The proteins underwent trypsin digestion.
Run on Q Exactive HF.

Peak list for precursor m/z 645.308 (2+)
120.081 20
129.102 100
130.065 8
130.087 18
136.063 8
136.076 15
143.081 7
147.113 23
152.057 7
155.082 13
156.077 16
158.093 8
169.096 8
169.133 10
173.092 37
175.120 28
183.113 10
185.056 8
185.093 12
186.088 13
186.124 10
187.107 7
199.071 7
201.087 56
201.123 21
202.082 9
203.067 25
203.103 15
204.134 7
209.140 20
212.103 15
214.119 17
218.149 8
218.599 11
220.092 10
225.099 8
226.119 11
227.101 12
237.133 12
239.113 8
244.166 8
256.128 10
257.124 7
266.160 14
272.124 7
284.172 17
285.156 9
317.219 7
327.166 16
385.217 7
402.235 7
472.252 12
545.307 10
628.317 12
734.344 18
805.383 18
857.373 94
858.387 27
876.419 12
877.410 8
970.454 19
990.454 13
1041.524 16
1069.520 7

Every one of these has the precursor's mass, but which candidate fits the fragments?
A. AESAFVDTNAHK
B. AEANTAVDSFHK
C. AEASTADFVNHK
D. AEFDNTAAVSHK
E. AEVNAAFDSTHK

E. b and y ions matched to peaks: 3 for A, 4 for B, 4 for C, 3 for D and 9 for E.

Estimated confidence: 0.99
Fragment assignments: imm. F at 120.081, y1-H2O at 129.102, y1-NH3 at 130.087, y1 at 147.113, a2 at 173.092, b2 at 201.087, internal NAA at 257.124, y2-H2O at 266.160, y2 at 284.172, internal VNA at 285.156, y3 at 385.217, y4 at 472.252, y6 at 734.344, y7 at 805.383, y8 at 876.419, y9 at 990.454